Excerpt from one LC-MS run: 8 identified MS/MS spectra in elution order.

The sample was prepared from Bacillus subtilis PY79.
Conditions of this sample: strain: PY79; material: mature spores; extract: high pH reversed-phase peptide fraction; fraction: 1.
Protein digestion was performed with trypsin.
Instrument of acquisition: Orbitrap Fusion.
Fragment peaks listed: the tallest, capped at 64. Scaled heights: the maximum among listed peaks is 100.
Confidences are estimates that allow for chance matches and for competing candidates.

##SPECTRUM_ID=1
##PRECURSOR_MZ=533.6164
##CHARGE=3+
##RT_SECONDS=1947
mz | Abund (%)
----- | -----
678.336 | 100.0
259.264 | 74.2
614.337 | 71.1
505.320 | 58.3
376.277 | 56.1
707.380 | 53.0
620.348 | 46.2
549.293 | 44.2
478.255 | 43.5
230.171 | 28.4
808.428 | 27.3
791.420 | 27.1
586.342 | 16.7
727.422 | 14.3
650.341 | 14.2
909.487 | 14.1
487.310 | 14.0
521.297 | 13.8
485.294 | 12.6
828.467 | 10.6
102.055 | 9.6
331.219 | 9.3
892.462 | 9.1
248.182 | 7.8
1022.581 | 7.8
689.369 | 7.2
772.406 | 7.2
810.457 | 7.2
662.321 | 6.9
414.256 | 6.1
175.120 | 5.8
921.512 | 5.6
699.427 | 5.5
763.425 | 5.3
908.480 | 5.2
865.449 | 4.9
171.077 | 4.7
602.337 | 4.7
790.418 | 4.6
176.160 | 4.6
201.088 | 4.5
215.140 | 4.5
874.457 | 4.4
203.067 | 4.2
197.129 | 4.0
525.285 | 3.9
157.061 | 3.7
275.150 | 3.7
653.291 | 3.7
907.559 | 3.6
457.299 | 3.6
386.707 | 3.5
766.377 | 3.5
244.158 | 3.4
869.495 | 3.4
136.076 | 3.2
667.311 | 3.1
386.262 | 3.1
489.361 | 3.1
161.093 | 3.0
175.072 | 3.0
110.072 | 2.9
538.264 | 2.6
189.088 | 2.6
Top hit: (tmt)-TM(ox)AELTSDEK(tmt), probability 0.99
Precursor error: -0.1 ppm
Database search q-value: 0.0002
Protein: dITP/XTP pyrophosphatase (ysnA, P94558)
Neutral mass: 1597.827 Da
Labelled peaks: imm. E (102.06), internal-TS-CO (161.09), internal-TS-H2O (171.08), internal-SD-CO (175.07), internal-TS (189.09), internal-LT-H2O (197.13), internal-AE (201.09), internal-SD (203.07), internal-LT (215.14), intact tag (230.17), y2-H2O++ (244.16), b1 (331.22), y1 (376.28), b2-CH4SO (414.26), b2 (478.26), b3-CH4SO (485.29), y2-H2O (487.31), y2 (505.32), a3 (521.30), b3 (549.29), y3-H2O (602.34), b4-CH4SO (614.34), y3 (620.35), a4 (650.34), b4 (678.34), y4-H2O (689.37), y4 (707.38), b5-CH4SO (727.42), a5 (763.43), y5-H2O (790.42), b5 (791.42), y5 (808.43), b6-CH4SO (828.47), b6-H2O (874.46), b6 (892.46), y6 (921.51)

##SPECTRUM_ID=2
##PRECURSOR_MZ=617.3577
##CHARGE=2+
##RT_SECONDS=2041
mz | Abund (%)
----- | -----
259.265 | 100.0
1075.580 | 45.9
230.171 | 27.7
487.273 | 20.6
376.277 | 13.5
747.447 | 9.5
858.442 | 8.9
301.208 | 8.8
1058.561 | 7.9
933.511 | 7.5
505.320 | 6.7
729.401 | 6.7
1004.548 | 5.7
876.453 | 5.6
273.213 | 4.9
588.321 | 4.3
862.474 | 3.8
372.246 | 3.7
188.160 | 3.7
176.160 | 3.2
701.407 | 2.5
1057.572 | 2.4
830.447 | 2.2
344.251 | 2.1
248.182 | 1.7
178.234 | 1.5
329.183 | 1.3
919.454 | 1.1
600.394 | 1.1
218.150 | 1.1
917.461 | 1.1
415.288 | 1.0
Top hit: (tmt)-AADELEK(tmt), probability 0.99
Precursor error: -0.8 ppm
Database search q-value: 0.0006
Protein: Pyruvate dehydrogenase E1 component subunit beta (pdhB, P21882)
Neutral mass: 1232.701 Da
Labelled peaks: intact tag (230.17), a1 (273.21), b1 (301.21), a2 (344.25), b2 (372.25), y1 (376.28), b3 (487.27), y2 (505.32), y3-H2O (600.39), a5 (701.41), b5 (729.40), y4 (747.45), a6 (830.45), b6 (858.44), y5 (862.47), y6 (933.51)

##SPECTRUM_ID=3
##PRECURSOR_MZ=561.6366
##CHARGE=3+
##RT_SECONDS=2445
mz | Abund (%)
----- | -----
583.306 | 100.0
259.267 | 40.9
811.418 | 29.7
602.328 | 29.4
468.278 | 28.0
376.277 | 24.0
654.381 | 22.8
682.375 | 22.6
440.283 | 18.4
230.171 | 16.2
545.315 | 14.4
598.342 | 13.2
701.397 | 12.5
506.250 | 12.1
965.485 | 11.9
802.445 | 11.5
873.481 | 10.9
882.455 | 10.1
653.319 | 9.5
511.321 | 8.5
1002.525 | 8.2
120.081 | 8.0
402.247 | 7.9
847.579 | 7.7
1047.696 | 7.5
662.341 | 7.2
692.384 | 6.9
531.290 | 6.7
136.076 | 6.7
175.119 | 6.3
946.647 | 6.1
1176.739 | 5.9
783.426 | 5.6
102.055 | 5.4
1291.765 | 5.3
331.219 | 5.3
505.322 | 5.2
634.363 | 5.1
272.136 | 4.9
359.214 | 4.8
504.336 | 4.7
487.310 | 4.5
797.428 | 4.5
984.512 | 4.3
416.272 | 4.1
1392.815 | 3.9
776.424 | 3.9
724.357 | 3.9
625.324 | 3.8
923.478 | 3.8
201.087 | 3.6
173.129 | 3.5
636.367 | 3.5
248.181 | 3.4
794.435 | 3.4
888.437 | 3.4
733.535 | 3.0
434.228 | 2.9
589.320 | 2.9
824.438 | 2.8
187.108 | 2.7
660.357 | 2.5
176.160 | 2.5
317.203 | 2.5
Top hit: (tmt)-SVEFTEEQQK(tmt), probability 0.90
Precursor error: -2.9 ppm
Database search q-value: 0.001
Protein: Ribosome-binding ATPase YchF (ychF, P37518)
Neutral mass: 1681.888 Da
Labelled peaks: imm. E (102.06), imm. F (120.08), intact tag (230.17), b1 (317.20), y1 (376.28), b2 (416.27), y2-NH3 (487.31), y2 (504.34), b3 (545.32), y8-H2O++ (625.32), b4 (692.38)
Looks chimeric with: (tmt)-THDVEATVAEINR (3+, m/z 561.97): y1 (175.12), y3 (402.25), b2 (468.28), y4 (531.29), b3 (583.31), y5 (602.33), b4 (682.38), y6 (701.40), y7 (802.45), b5 (811.42), y8 (873.48), b6 (882.46), y9 (1002.53)

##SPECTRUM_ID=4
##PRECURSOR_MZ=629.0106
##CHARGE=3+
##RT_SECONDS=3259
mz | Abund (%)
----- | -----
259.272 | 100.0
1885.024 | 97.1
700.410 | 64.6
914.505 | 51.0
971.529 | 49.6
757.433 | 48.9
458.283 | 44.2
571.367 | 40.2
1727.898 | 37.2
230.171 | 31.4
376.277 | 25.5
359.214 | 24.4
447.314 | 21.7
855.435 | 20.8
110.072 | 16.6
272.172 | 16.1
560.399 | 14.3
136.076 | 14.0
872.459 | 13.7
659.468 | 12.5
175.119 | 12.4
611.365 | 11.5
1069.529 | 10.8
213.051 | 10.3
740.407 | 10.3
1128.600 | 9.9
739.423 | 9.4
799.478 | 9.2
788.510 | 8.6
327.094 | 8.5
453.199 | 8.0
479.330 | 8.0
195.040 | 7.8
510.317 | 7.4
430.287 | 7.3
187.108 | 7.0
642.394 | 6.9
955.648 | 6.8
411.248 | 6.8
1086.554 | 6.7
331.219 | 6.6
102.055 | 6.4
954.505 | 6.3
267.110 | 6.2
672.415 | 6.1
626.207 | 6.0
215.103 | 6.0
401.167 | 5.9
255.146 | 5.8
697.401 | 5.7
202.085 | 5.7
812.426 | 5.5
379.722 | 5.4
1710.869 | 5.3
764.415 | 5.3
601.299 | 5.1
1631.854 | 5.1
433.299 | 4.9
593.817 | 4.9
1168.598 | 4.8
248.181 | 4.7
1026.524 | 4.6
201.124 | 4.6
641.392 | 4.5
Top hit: (tmt)-EVIEVDVDETVRPR, probability 0.99
Precursor error: -3.0 ppm
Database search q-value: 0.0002
Protein: Aconitate hydratase A (citB, P09339)
Neutral mass: 1884.010 Da
Labelled peaks: imm. E (102.06), y1 (175.12), internal-VD-CO (187.11), internal-TV (201.12), internal-VD (215.10), intact tag (230.17), y2-NH3 (255.15), y2 (272.17), a1 (331.22), b1 (359.21), y3-NH3 (411.25), a2 (430.29), b2 (458.28), y4-NH3 (510.32), b3 (571.37), y5-NH3 (611.37), a4 (672.42), b4 (700.41), y6-H2O (739.42), y6-NH3 (740.41), y6 (757.43), b5 (799.48), y7-NH3 (855.44), y7 (872.46), b6 (914.51), y8-NH3 (954.51), y8 (971.53), y9-NH3 (1069.53), y9 (1086.55), b8 (1128.60), y10-NH3 (1168.60), precursor (1885.02)

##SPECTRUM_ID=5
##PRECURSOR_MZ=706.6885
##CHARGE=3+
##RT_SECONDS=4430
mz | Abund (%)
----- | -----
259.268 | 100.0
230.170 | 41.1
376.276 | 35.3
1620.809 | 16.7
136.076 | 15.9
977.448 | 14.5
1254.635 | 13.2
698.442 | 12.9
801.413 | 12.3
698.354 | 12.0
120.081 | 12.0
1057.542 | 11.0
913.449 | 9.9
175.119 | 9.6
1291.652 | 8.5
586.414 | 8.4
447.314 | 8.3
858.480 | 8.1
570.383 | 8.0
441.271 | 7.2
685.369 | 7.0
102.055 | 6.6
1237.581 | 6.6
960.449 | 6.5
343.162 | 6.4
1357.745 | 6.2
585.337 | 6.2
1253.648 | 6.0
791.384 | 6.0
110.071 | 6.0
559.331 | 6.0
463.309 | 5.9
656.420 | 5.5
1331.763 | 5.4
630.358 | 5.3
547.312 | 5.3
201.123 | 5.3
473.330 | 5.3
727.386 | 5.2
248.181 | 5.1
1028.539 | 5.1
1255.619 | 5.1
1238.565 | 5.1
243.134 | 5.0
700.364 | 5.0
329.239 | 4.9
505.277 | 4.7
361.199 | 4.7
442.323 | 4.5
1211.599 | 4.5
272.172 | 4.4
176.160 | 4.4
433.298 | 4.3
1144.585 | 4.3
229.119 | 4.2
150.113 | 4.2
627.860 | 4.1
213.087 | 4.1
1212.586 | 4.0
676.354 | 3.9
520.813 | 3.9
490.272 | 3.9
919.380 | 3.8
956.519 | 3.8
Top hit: (tmt)-M(ox)AVEDADLNITDEIAPR, probability 0.90
Precursor error: -3.6 ppm
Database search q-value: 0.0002
Protein: 3-oxoacyl-[acyl-carrier-protein] synthase 2 (fabF, O34340)
Neutral mass: 2117.044 Da
Labelled peaks: imm. E (102.06), y1 (175.12), intact tag (230.17), y2 (272.17), b3 (547.31), y5 (585.34), b4 (676.35), y6 (700.36), b5-CH4SO (727.39), b5 (791.38), y7 (801.41), b7-CH4SO (913.45), b7 (977.45), y9 (1028.54)

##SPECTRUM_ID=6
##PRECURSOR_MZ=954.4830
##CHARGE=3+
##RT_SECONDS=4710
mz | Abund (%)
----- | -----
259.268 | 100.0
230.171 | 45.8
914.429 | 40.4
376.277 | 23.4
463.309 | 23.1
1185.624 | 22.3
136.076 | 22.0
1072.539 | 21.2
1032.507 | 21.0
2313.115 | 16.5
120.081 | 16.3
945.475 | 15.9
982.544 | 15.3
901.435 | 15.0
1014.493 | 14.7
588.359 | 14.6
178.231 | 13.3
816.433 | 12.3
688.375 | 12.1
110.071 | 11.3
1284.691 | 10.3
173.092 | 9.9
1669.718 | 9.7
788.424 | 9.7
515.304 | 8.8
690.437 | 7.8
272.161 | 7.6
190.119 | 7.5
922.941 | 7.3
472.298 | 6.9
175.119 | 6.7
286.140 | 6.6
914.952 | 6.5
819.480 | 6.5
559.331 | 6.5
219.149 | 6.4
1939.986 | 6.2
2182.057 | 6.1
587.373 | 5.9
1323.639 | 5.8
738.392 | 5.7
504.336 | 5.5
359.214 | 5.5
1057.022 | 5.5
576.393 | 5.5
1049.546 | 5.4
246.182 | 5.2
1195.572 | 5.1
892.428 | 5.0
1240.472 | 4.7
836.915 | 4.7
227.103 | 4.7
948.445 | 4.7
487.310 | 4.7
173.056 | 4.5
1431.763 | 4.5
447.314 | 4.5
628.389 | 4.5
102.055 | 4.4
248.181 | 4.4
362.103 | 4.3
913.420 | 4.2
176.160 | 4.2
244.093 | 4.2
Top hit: (tmt)-ELSEQESYQLTDQVYENISK(tmt), probability 0.99
Precursor error: -3.9 ppm
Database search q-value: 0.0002
Protein: RsbT co-antagonist protein RsbRA (rsbRA, P42409)
Neutral mass: 2860.427 Da
Labelled peaks: imm. E (102.06), imm. Y (136.08), intact tag (230.17), b1 (359.21), y1 (376.28), y2 (463.31), b2 (472.30), b3 (559.33), y3 (576.39), b4 (688.38), y4 (690.44), b5 (816.43), y5 (819.48), b6 (945.48), y6 (982.54), b7-H2O (1014.49), b7 (1032.51), b8 (1195.57), b9 (1323.64)

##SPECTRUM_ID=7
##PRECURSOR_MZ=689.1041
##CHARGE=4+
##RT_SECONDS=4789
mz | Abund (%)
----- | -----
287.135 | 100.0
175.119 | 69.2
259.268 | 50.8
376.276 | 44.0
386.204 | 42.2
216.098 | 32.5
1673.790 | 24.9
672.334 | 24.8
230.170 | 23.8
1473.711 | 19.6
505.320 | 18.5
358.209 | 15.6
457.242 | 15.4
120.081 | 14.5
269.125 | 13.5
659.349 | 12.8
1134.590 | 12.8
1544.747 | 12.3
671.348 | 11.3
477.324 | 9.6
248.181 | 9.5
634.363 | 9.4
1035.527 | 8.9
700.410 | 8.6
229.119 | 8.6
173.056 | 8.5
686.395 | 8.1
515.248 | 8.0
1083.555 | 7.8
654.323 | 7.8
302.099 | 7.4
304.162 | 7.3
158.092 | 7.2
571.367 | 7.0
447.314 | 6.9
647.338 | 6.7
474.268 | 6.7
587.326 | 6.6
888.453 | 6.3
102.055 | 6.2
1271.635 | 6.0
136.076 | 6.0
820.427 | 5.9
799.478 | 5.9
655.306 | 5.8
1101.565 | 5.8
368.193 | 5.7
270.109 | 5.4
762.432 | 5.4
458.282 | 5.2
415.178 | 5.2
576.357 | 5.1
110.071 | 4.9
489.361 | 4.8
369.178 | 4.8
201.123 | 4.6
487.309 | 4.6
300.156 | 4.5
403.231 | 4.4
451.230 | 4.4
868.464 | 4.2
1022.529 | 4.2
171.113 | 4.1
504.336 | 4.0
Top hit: (tmt)-EIETADFVHSDAEIVSFEEK(tmt), probability 0.99
Precursor error: +0.9 ppm
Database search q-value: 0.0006
Protein: Uncharacterized glycosyltransferase YwdF (ywdF, P39614)
Neutral mass: 2752.387 Da
Labelled peaks: imm. E (102.06), imm. H (110.07), imm. F (120.08), intact tag (230.17), y1 (376.28), y2-H2O (487.31), y2 (505.32), y3 (634.36), y5 (868.46), b6 (888.45), b7 (1035.53), b8 (1134.59), b11 (1473.71), b12 (1544.75), b13 (1673.79)

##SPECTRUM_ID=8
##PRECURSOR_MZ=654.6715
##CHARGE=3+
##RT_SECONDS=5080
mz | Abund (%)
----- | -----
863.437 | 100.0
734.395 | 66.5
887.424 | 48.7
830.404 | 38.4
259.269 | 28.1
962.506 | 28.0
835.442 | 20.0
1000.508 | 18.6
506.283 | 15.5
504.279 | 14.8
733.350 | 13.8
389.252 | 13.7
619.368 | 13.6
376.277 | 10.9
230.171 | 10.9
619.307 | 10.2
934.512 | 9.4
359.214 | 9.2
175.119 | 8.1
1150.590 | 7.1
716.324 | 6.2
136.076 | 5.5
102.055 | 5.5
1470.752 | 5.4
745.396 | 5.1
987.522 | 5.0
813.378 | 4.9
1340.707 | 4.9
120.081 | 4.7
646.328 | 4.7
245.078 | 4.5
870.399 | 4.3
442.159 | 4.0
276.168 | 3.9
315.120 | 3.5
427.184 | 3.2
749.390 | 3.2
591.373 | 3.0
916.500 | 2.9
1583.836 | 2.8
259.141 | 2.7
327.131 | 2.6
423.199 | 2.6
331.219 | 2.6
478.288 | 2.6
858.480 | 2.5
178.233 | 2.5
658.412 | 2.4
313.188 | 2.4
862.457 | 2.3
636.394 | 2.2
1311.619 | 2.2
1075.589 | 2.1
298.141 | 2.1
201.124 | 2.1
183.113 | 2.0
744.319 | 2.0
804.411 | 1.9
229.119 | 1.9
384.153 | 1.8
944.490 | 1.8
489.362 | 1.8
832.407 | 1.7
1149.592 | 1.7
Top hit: (tmt)-EFLDEVLGPNDDITR, probability 0.99
Precursor error: -0.9 ppm
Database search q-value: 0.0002
Protein: L-threonine dehydratase biosynthetic IlvA (ilvA, P37946)
Neutral mass: 1960.993 Da
Labelled peaks: imm. E (102.06), imm. F (120.08), y1 (175.12), internal-LD-CO (201.12), internal-LD (229.12), intact tag (230.17), internal-DE (245.08), y2-NH3 (259.14), y2 (276.17), internal-PND (327.13), a1 (331.22), b1 (359.21), internal-GPND (384.15), y3 (389.25), internal-PNDD (442.16), a2 (478.29), y4 (504.28), b2 (506.28), a3 (591.37), y5 (619.31), b3 (619.37), y6-NH3 (716.32), y6 (733.35), b4 (734.40), y7-NH3 (813.38), y7 (830.40), a5 (835.44), b5 (863.44), y8-NH3 (870.40), y8 (887.42), a6 (934.51), b6-H2O (944.49), b6 (962.51), y9 (1000.51), b7 (1075.59)